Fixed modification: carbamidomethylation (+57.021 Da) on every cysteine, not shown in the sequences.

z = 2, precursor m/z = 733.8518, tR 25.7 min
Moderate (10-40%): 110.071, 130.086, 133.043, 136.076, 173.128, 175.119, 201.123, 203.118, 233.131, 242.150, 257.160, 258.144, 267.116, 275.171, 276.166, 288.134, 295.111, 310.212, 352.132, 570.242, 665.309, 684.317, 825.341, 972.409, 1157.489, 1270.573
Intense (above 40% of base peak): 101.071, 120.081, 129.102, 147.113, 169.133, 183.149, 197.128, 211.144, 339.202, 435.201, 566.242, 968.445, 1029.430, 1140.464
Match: VPLQGFCVMCQK
Estimated confidence: 99%
Alternatives: nothing close
Modified residues: only the fixed ones
Elemental formula: C63H103N17O17S3
Monoisotopic mass: 1465.6880 Da
Error: +0.7 ppm
Intensity explained: 77%
Bonds covered: 11 of 11
Protein: Polyferredoxin protein MvhB (mvhB, Q50784)
Residues: 101-112
Protein's organism: Methanothermobacter thermautotrophicus
Observed mass: 1465.689 Da
Order not fixed by the main ion series: none
Peak annotations:
ion	m/z
y1 +K	147.113
y2 +Q	275.171
y3 +C	435.201
y4 +M	566.242
y5 +V	665.309
y6 +C	825.341
y7 +F	972.409
y8 +G	1029.430
y9 +Q	1157.489
y10 +L	1270.573
y11^2 +P	684.317
b2 +VP	197.128
b3 +L	310.212
y1-H2O	129.102
y1-NH3	130.086
y2-H2O	257.160
y2-NH3	258.144
y9-NH3	1140.464
a2	169.133
internal PL-CO	183.149
internal PL	211.144
internal LQ	242.150
internal PLQ	339.202
imm(Q)	101.071
imm(F)	120.081
imm(C(cam))	133.043

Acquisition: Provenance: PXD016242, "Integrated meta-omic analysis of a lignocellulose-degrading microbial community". Conditions of this sample: organism: SEM1b microbial consortium (Ruminiclostridium thermocellum, Coprothermobacter proteolyticus, Methanothermobacter thermautotrophicus and others); material: cells from culture; medium: spruce cellulose medium; time: 13 h. Digest: trypsin. Which instrument and fragmentation? Q Exactive and HCD.